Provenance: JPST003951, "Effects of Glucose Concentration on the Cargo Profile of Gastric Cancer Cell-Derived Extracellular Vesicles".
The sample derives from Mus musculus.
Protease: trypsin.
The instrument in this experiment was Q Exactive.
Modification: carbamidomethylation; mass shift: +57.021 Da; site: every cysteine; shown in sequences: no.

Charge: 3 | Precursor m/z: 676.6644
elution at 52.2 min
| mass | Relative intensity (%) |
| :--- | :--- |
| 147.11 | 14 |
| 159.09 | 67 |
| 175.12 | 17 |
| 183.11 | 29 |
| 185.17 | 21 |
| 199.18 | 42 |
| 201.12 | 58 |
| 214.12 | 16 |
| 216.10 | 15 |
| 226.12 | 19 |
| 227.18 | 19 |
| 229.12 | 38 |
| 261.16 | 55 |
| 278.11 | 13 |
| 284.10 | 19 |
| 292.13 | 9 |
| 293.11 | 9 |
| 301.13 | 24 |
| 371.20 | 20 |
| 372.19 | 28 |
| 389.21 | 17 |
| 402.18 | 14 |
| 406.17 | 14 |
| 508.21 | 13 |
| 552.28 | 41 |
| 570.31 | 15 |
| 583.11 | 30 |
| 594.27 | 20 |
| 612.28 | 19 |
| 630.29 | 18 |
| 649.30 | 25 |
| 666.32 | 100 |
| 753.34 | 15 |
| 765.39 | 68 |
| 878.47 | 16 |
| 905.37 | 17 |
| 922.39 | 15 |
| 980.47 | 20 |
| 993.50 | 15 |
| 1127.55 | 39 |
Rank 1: EVWNTYELDLVNYQNK - 99%
Modifications: none
Bonds covered: 11 of 15
Species: Mus musculus
Neutral mass: 2026.971 Da
Stretches of unproven order: E1-V2, W3-T5, Y6-E7
Annotated peaks:
mz,ion
147.11,y1
261.16,y2
389.21,y3
552.28,y4
666.32,y5
765.39,y6
878.47,y7
993.50,y8
229.12,b2
630.29,b5
922.39,b7
371.20,y3-H2O
372.19,y3-NH3
649.30,y5-NH3
612.28,b5-H2O
905.37,b7-NH3
201.12,a2
214.12,internal VN
216.10,internal NT
278.11,internal NY
292.13,internal YQ
293.11,internal YE
301.13,internal WN
402.18,internal WNT
406.17,internal NYQ
508.21,internal NTYE
159.09,immonium W